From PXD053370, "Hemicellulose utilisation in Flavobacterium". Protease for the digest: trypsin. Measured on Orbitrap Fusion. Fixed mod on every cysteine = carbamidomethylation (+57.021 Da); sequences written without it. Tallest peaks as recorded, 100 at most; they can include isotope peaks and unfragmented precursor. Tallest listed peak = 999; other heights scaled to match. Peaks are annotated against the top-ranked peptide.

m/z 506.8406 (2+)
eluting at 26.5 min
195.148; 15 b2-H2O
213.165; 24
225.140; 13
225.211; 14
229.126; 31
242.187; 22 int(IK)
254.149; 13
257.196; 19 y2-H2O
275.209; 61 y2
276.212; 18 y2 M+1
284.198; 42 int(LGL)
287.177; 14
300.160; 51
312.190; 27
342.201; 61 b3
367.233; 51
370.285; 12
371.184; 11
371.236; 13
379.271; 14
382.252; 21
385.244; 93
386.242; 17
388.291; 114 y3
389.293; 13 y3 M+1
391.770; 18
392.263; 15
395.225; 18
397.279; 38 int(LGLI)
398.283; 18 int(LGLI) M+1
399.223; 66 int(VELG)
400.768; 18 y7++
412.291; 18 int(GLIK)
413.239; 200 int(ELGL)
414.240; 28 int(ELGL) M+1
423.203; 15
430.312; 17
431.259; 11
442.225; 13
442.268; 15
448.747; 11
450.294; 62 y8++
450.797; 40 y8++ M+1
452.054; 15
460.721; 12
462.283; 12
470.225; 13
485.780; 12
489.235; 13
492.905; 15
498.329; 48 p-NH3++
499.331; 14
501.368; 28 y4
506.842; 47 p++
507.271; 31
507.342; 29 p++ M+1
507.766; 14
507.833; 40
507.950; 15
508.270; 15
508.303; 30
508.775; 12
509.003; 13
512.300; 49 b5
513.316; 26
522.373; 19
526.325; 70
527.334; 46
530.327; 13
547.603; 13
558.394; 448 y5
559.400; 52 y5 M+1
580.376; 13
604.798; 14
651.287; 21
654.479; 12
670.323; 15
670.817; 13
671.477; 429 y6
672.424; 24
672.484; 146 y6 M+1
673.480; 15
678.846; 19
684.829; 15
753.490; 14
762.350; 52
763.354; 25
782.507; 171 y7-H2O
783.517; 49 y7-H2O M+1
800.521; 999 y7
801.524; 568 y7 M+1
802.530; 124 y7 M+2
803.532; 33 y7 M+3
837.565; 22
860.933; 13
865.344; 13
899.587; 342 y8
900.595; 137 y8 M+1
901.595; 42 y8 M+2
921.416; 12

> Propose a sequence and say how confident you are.
LVELGLIKK, 85% or LVELGLLKK, 15%

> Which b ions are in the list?
b3 and b5.

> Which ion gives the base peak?
m/z 800.521 is assigned as y7, that is, the last 7 residues (ELGLIKK), charge 1+.

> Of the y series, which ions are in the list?
y2, y3, y4, y5, y6, y7 and y8.